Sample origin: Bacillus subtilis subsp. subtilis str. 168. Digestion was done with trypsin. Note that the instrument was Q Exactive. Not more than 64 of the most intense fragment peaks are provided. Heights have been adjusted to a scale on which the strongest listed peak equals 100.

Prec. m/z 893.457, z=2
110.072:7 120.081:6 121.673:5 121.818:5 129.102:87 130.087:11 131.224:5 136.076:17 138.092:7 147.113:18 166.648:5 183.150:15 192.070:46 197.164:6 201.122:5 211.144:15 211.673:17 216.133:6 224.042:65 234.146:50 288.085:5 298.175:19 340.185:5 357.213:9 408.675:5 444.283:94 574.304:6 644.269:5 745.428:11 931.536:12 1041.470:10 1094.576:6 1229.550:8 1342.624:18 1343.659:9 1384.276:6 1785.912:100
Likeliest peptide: KIDGDYYSVMGLPISK
Estimated probability: 50%
Competing matches: KIDGDYYSVMGIPISK, probability 50%
Mass alone cannot separate the I and L versions.
Interpreted peaks for the leading candidate: 129.102 (y1-H2O), 130.087 (y1-NH3), 136.076 (imm. Y), 147.113 (y1), 216.133 (y2-H2O), 234.146 (y2), 288.085 (internal DGD), 298.175 (internal PIS), 340.185 (b3-NH3), 357.213 (b3), 444.283 (y4), 745.428 (y7), 931.536 (y9), 1041.470 (b9), 1094.576 (y10), 1229.550 (b11), 1342.624 (b12), 1785.912 (precursor)